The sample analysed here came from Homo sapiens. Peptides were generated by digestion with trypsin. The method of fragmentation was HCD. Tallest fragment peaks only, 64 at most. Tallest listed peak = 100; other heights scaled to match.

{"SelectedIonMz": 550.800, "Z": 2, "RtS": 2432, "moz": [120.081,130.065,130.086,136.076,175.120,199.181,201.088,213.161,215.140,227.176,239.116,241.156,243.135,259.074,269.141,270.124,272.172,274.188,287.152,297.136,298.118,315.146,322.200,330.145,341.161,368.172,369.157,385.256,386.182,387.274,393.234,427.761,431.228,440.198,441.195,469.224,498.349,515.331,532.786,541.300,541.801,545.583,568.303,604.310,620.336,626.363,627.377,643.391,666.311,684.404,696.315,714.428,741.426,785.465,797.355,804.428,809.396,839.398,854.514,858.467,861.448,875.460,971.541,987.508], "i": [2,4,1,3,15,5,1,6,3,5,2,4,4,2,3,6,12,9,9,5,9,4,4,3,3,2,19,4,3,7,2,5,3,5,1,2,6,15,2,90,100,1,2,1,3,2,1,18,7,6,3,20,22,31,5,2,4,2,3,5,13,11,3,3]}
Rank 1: QWAAQQLVR via the M+1 peak [90%]
Modifications: none | Elemental formula: C49H78N16O13 | Explained intensity: 69% | Source protein: Probable E3 ubiquitin-protein ligase HERC1 (HERC1, Q15751) | Observed mass: 1099.585 Da (M+1 peak) | Order not fixed by the main ion series: none
Assignments:
m/z 175.120: y1
m/z 213.161: internal LV
m/z 274.188: y2
m/z 287.152: a2
m/z 297.136: b2-H2O
m/z 298.118: b2-NH3
m/z 315.146: b2
m/z 322.200: y5²⁺
m/z 368.172: b3-H2O
m/z 369.157: b3-NH3
m/z 386.182: b3
m/z 387.274: y3
m/z 393.234: y7²⁺
m/z 440.198: b4-NH3
m/z 515.331: y4
m/z 541.300: p-H2O²⁺
m/z 541.801: p-H2O²⁺ iso1
m/z 626.363: y5-NH3
m/z 643.391: y5
m/z 696.315: b6-NH3
m/z 714.428: y6
m/z 785.465: y7
m/z 809.396: b7-NH3
m/z 971.541: y8